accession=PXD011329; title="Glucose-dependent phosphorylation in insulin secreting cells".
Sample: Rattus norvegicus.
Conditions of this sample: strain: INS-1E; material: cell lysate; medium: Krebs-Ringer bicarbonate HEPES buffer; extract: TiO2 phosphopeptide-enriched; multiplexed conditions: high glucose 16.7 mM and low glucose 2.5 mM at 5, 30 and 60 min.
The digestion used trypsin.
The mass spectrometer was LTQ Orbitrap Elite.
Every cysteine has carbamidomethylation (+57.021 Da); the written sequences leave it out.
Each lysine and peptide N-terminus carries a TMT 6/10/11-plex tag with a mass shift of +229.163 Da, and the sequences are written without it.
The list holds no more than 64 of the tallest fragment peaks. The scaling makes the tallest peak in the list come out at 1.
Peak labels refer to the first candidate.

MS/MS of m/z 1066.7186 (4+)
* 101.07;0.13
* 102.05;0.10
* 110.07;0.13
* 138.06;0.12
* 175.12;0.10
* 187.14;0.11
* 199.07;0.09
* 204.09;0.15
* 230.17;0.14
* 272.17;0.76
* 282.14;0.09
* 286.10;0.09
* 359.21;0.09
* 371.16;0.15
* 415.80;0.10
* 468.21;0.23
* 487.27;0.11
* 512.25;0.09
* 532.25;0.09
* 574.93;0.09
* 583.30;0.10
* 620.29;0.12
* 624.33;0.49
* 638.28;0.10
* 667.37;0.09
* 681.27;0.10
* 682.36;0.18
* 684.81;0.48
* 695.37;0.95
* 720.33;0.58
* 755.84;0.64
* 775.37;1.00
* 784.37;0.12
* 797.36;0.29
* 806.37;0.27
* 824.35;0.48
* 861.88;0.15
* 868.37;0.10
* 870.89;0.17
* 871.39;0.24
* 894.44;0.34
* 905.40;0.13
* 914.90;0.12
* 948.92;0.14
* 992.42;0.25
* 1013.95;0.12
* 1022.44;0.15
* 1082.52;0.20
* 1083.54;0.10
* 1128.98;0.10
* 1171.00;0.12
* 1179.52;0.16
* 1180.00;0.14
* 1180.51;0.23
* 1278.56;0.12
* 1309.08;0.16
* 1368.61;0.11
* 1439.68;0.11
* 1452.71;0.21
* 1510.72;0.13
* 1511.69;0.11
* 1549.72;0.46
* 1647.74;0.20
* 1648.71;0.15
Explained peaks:
| m/z | ion |
|---|---|
| 101.07 | immonium Q |
| 102.05 | immonium E |
| 110.07 | immonium H |
| 175.12 | y1 |
| 230.17 | cleaved tag |
| 272.17 | y2 |
| 282.14 | PPS internal |
| 359.21 | b1 |
| 371.16 | PSAD internal |
| 468.21 | PPSAD internal |
| 487.27 | b3 |
| 512.25 | b8++ |
| 583.30 | y5-H3PO4 |
| 620.29 | b10++ |
| 624.33 | b4 |
| 667.37 | a5 |
| 681.27 | y5 |
| 682.36 | y6-H3PO4 |
| 684.81 | b11++ |
| 695.37 | b5 |
| 720.33 | b12++ |
| 755.84 | b13++ |
| 775.37 | y15-H3PO4++ |
| 797.36 | b14-H2O++ |
| 806.37 | b14++ |
| 824.35 | y15++ |
| 861.88 | b15-H2O++ |
| 870.89 | b15++ |
| 871.39 | b15++ 13C |
| 894.44 | y8-H3PO4 |
| 905.40 | b16-H2O++ |
| 948.92 | b17-H2O++ |
| 992.42 | y8 |
| 1022.44 | b18++ |
| 1082.52 | y10-H3PO4 |
| 1128.98 | b21-H2O++ |
| 1180.51 | y10 |
| 1309.08 | b24++ |
| 1368.61 | b11 |
| 1549.72 | y15-H3PO4 |
Assignment: EGAHAPCASEEAATESSESGSTLQPPSADSTPDVNQS[Phospho]PR (confidence 0.99)
Elemental formula: C166[13C]4H269N49[15N]O74PS; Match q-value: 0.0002; Protein: MAP kinase-activating death domain protein (Madd, O08873); Protein positions: 119-157; Protein's organism: Rattus norvegicus; Order not fixed by the main ion series: G2-A3, P6-A8, S9-E10, S16-E18, S19-Q24, P25-D29, S30-T31, P32-V34, N35-S37